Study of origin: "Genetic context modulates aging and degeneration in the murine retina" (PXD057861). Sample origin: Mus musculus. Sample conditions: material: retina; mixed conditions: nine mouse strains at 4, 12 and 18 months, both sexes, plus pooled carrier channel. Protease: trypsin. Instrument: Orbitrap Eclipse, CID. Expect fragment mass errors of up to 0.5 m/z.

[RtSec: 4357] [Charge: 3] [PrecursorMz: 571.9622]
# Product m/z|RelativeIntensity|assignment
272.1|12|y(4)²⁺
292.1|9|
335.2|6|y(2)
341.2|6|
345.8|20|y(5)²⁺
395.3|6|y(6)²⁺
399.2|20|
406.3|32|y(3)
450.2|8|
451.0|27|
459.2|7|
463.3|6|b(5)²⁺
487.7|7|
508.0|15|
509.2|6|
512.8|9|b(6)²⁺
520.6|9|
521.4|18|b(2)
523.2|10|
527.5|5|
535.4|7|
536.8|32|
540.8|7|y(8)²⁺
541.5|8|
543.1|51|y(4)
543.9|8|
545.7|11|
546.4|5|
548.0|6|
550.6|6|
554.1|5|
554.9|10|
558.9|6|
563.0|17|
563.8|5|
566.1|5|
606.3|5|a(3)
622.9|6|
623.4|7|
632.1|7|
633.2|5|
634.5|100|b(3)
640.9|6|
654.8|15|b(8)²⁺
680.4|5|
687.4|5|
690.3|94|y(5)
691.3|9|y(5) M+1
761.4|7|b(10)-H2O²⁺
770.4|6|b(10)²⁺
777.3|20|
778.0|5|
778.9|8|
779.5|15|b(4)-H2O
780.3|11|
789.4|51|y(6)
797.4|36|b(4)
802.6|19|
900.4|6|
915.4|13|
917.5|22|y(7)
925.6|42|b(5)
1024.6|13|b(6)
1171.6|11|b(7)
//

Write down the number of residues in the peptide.
Length: 11 residues.

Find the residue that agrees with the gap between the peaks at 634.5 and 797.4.
The spacing comes out at 162.9. That corresponds to tyrosine (Y), residue mass 163.1.

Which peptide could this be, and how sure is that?
[TMTpro]-SELYQVFHAC[Carbamidomethyl]R
Estimated confidence: 99%

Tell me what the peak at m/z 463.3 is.
It is b(5)²⁺ at m/z 463.3: the first 5 residues (SELYQ), charge 2+.

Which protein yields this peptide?
Dihydropyrimidinase-related protein 5 (Dpysl5, Q9EQF6), residues 172 to 182.